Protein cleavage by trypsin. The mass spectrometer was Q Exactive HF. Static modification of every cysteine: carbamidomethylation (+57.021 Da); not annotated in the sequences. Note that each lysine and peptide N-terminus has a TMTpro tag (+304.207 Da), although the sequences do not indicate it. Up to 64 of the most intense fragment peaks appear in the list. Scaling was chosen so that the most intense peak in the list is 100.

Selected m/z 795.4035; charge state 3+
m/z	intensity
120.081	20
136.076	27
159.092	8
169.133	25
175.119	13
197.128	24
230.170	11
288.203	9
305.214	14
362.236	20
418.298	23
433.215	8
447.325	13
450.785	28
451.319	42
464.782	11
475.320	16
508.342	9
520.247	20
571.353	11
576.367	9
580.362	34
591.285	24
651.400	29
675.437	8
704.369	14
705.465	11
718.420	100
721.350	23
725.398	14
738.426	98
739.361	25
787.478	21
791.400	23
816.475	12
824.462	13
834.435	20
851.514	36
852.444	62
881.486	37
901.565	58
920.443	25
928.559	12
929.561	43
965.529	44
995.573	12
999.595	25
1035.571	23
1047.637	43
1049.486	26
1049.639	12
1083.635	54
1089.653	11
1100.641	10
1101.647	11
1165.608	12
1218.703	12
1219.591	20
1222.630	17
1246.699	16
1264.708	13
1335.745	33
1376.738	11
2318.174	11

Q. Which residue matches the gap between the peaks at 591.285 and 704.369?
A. Difference 113.084, in line with leucine or isoleucine (L/I) (residue mass 113.084).

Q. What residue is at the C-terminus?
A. Arginine [R].

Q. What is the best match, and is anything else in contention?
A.
* ESMSLLAEGLEESLASSGGGR | 99%

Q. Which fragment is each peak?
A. 175.119 -> y1 | 305.214 -> tag ion | 433.215 -> y5 | 520.247 -> y6 | 591.285 -> y7 | 704.369 -> y8 | 721.350 -> b4-H2O | 739.361 -> b4 | 791.400 -> y9 | 834.435 -> b5-H2O | 852.444 -> b5 | 920.443 -> y10 | 965.529 -> b6 | 1049.486 -> y11 | 1165.608 -> b8 | 1219.591 -> y13 | 1222.630 -> b9